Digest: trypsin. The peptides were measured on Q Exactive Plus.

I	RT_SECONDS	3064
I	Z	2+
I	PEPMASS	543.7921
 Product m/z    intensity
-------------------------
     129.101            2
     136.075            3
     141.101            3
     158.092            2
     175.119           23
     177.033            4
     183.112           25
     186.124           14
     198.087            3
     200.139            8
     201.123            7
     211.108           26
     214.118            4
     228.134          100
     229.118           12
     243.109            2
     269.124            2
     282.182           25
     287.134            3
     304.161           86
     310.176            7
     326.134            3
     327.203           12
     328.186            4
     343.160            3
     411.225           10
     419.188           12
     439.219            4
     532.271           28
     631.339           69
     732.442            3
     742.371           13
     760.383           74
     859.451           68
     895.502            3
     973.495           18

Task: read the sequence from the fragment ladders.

The precursor appears at m/z 543.7921 with charge 2+; its neutral mass is 1085.570 Da.

y fragments, read from the C-terminus, starting with one water and one proton (19.018):
y1 175.119: +156.101 = R
y2 304.161: +129.042 = E
y3 419.188: +115.027 = D
y4 532.271: +113.083 = L/I
y5 631.339: +99.068 = V
y6 760.383: +129.044 = E
y7 859.451: +99.068 = V
y8 973.495: +114.044 = N
End of the y ladder to MH+: 113.08 = L/I

b series | from N-terminus | start H+ (1.007):
b2 228.134: +227.127 = a gap, perhaps A + R, or L/I + N, or Q + V
b3 327.203: +99.069 = V

LNVEVIDER matches; calculated mass 1085.572 Da. The steps do not tell L from I, so the letters chosen there are not shown by the ladders.

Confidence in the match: 0.99
Fragment matches: b(2) 228.134; y(2) 304.161; y(6) 760.383; y(5) 631.339; y(7) 859.451; y(4) 532.271; b(2)-NH3 211.108; y(1) 175.119; y(8) 973.495; NV-CO internal 186.124; y(6)-H2O 742.371; b(3) 327.203; VE internal 229.118; y(3) 419.188; a(2) 200.139; b(3)-NH3 310.176; VE-CO internal 201.123; b(4)-NH3 439.219; VEV internal 328.186; NV internal 214.118; NVE internal 343.160; y(2)-NH3 287.134; y(1)-NH3 158.092